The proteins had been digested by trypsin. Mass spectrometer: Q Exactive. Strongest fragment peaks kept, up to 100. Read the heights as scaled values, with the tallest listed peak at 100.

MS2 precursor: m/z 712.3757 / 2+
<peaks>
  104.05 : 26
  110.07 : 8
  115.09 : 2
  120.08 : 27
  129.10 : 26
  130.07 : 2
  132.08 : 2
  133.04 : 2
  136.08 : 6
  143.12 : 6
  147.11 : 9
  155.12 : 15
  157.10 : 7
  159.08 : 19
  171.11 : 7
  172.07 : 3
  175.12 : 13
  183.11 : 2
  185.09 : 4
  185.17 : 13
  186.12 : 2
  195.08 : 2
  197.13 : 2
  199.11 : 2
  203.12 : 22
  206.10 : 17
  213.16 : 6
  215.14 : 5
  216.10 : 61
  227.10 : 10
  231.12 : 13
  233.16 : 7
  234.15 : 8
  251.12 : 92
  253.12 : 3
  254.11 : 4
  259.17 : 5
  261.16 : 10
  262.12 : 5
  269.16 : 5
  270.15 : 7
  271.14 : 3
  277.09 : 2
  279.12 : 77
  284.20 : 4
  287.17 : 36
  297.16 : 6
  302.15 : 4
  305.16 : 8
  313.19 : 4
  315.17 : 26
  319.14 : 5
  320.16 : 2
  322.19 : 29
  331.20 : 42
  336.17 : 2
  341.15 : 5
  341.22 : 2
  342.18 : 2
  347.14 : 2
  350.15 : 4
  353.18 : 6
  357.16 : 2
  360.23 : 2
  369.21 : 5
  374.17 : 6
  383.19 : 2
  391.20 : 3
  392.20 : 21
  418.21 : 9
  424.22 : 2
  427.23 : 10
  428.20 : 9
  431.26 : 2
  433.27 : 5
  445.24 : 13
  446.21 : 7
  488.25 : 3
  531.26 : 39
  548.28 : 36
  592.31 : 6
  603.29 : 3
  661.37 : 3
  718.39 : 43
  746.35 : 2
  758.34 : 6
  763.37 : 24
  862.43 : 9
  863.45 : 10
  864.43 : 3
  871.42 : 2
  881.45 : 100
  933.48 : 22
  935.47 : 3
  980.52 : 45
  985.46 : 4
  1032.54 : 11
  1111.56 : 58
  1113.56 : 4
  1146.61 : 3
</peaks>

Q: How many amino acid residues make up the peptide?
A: Residue count: 13.

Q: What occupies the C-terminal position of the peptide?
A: Residue: lysine (K).

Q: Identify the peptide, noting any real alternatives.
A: MFIVAVGNFNPSK (confidence 0.99)

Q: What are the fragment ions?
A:
* 147.11 = y1
* 234.15 = y2
* 331.20 = y3
* 445.24 = y4
* 592.31 = y5
* 763.37 = y7
* 862.43 = y8
* 933.48 = y9
* 1032.54 = y10
* 279.12 = b2
* 392.20 = b3
* 661.37 = b6
* 718.39 = b7
* 129.10 = y1-18
* 313.19 = y3-18
* 427.23 = y4-18
* 746.35 = y7-17
* 251.12 = a2
* 271.14 = int(VGN)
* 284.20 = int(IVA)
* 319.14 = int(GNF)
* 342.18 = int(AVGN)
* 360.23 = int(FIV)
* 418.21 = int(VGNF)
* 431.26 = int(FIVA)
* 104.05 = imm(M)
* 120.08 = imm(F)
Another precursor seems to contribute: TGGVMVYGIPEFR (2+, m/z 713.36): b2 159.08, y1 175.12, b3 216.10, b4 315.17, y2 322.19, b5 446.21, y4 548.28, y7 881.45, y8 980.52, y9 1111.56